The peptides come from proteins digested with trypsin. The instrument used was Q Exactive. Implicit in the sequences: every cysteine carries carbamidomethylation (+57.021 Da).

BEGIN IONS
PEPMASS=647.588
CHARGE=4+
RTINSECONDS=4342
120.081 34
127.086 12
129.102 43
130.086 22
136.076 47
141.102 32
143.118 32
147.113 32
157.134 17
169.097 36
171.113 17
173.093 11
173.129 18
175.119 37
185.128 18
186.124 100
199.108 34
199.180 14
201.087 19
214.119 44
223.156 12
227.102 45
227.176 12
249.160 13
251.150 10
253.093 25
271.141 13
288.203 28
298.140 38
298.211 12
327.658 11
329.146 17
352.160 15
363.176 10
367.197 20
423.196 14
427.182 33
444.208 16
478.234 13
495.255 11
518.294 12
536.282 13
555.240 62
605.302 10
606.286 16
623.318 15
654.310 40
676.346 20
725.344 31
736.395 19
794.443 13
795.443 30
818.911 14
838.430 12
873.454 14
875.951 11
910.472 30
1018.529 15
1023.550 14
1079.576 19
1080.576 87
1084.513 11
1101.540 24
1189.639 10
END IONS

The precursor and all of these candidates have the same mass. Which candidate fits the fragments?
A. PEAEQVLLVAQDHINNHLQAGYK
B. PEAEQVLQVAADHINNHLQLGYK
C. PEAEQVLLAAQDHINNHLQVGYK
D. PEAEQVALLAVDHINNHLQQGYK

The answer is D. For the b and y ions, the match counts are 7 for A, 7 for B, 8 for C and 16 for D.

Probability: 99%
Peak identities: [(555.24, "b5+"), (136.08, "imm. Y"), (227.10, "b2+"), (129.10, "y1-H2O+"), (654.31, "b6+"), (298.14, "b3+"), (199.11, "a2+"), (427.18, "b4+"), (147.11, "y1+"), (725.34, "b7+"), (1101.54, "y9+"), (130.09, "y1-NH3+"), (676.35, "y11++"), (367.20, "y3+"), (736.40, "y6+"), (329.15, "internal AEQ"), (606.29, "y5-NH3+"), (623.32, "y5+"), (352.16, "internal VDH"), (423.20, "internal AVDH"), (873.45, "y7+"), (818.91, "y14++"), (298.21, "internal ALL"), (838.43, "b8+"), (1084.51, "y9-NH3+"), (495.26, "y4+")]